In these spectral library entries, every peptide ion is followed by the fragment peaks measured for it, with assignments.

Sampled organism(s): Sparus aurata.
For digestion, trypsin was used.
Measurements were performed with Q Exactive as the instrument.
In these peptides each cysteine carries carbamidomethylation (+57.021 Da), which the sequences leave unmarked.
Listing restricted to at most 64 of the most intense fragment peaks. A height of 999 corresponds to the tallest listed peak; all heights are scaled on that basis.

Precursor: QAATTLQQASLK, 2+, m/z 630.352
87.356(356)
101.071(570) "a1"
109.139(242)
110.071(384)
110.561(270)
120.081(322)
127.086(249)
129.102(994) "y1-H2O"
130.086(618) "y1-NH3"
143.209(252)
144.406(289)
147.112(999) "y1"
154.098(368)
155.081(695)
167.080(233)
172.108(563) "a2"
182.092(586) "b2-H2O"
185.092(312)
196.553(354)
200.102(676) "b2"
219.202(267)
221.128(762)
225.123(238)
234.144(676)
237.933(270)
242.149(328)
249.122(614)
254.113(366) "b3-NH3"
283.038(292)
347.228(477) "y3"
381.212(959)
418.266(424) "y4"
419.203(261)
420.187(282)
438.197(553)
442.251(300)
504.418(318)
546.323(439) "y5"
621.343(548) "prec-H2O 2+"
641.009(289)
674.381(983) "y6"
735.955(280)
763.650(270)
787.463(540) "y7"
892.487(274)
989.561(391) "y9"
1225.875(339)
Certainty: very high